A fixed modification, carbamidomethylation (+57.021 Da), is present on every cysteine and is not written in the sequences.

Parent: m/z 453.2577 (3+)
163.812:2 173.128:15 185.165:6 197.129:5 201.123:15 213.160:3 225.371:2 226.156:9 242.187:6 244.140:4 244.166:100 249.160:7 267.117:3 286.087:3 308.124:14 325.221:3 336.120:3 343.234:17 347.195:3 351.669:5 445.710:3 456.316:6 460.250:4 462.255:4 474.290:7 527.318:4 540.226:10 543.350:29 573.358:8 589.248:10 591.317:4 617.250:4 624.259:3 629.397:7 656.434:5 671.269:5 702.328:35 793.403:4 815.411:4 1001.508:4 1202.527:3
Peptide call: IKESEDISLVPK, probability 99%
PTMs: none; Calculated monoisotopic mass: 1356.7500 Da; Backbone bonds with an ion: 6 of 11; Organism: Aquifex aeolicus
Assignments:
| m/z | ion |
|---|---|
| 244.166 | y2 |
| 702.328 | b6 |
| 543.350 | y5 |
| 343.234 | y3 |
| 201.123 | IS internal |
| 173.128 | IS-CO internal |
| 226.156 | y2-H2O |
| 456.316 | y4 |
| 242.187 | b2 |
| 185.165 | LV-CO internal |
| 351.669 | b6^2+ |
| 197.129 | VP internal |
| 656.434 | y6 |
| 815.411 | b7 |
| 213.160 | LV internal |
| 325.221 | y3-H2O |

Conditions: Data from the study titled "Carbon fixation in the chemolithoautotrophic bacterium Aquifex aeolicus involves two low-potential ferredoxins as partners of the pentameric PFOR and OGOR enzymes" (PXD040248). Sample: Aquifex aeolicus. Sample conditions: strain: VF5; material: cells; medium: SME mineral medium with H2/CO2 and thiosulfate; time: late exponential phase; extract: soluble fraction. The digestion used trypsin. The peptide ions were fragmented by HCD; the mass spectrometer was Q Exactive.